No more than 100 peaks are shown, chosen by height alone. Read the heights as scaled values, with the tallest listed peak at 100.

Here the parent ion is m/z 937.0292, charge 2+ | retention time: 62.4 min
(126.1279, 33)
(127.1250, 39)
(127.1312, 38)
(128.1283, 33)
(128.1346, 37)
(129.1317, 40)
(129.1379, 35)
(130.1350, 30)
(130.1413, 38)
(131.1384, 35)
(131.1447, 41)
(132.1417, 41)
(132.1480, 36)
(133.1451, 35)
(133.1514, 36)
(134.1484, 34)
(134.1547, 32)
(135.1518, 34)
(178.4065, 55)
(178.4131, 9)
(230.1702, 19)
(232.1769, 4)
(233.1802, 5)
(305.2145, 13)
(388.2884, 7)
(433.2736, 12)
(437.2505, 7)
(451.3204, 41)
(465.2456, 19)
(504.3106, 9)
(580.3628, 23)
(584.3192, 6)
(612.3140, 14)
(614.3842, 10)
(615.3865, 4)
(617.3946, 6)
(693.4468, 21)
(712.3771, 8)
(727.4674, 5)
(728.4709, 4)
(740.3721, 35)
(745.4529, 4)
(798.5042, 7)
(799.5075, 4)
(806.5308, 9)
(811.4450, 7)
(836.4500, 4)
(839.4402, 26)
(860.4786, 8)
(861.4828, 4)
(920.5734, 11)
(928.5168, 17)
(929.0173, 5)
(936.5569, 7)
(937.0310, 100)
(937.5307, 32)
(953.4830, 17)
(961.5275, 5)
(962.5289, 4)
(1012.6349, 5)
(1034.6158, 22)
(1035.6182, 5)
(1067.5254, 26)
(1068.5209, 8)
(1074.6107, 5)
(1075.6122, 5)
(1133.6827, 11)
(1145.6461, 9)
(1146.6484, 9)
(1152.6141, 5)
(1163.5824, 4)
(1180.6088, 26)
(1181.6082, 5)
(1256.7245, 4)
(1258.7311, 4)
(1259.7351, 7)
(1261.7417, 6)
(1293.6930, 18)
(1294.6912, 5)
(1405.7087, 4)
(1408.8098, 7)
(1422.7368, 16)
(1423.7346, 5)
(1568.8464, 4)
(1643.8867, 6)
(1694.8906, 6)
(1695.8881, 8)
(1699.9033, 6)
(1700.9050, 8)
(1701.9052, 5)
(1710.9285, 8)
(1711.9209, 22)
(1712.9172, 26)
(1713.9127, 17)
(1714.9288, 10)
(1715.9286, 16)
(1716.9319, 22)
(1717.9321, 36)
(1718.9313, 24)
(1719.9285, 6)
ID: (+304.21)-C(+57.02)FQVNNLLEK(+304.21)
Posterior probability: 99%
Modifications: a TMTpro tag on the N-terminus, carbamidomethylation on C1 and a TMTpro tag on K10 | Chemical formula: C71[13C]14H139N17[15N]4O23S | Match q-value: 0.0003 | Source protein: COP9 signalosome complex subunit 4 (COPS4, Q9BT78) | Organism: Homo sapiens | Peptide ends: one end was not made by the enzyme | Order not shown by the fragments: none
Annotation: 451.3204 -> y1; 580.3628 -> y2; 693.4468 -> y3; 806.5308 -> y4; 920.5734 -> y5; 1034.6158 -> y6; 1133.6827 -> y7; 1261.7417 -> y8; 1408.8098 -> y9; 465.2456 -> b1; 612.3140 -> b2; 740.3721 -> b3; 839.4402 -> b4; 953.4830 -> b5; 1067.5254 -> b6; 1180.6088 -> b7; 1293.6930 -> b8; 1422.7368 -> b9; 1163.5824 -> b7-NH3; 1405.7087 -> b9-NH3; 437.2505 -> a1; 584.3192 -> a2; 712.3771 -> a3; 811.4450 -> a4; 1152.6141 -> a7; 928.5168 -> p-NH3^2+; 937.0310 -> p^2+; 305.2145 -> intact tag; 126.1279 -> tag reporter; 127.1250 -> tag reporter; 127.1312 -> tag reporter; 128.1283 -> tag reporter; 128.1346 -> tag reporter; 129.1317 -> tag reporter; 129.1379 -> tag reporter; 130.1350 -> tag reporter; 130.1413 -> tag reporter; 131.1384 -> tag reporter; 131.1447 -> tag reporter; 132.1417 -> tag reporter; 132.1480 -> tag reporter; 133.1451 -> tag reporter; 133.1514 -> tag reporter; 134.1484 -> tag reporter; 134.1547 -> tag reporter; 135.1518 -> tag reporter; 929.0173 -> p-NH3^2+ isotope; 937.5307 -> p^2+ isotope; 1035.6182 -> y6 isotope; 1068.5209 -> b6 isotope; 1181.6082 -> b7 isotope; 1294.6912 -> b8 isotope; 1423.7346 -> b9 isotope

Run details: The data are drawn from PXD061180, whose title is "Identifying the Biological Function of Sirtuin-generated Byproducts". Species of origin: Homo sapiens. Sample details: strain: HCT116; material: cell lysate; extract: soluble fraction after 48-58 °C heat gradient; multiplexed treatments: water control, O-acetyl-ADP-ribose, ADP-ribose, nicotinamide, NAD, AMP (1 mM each). Digestion: trypsin. These are HCD spectra acquired on Orbitrap Fusion Lumos.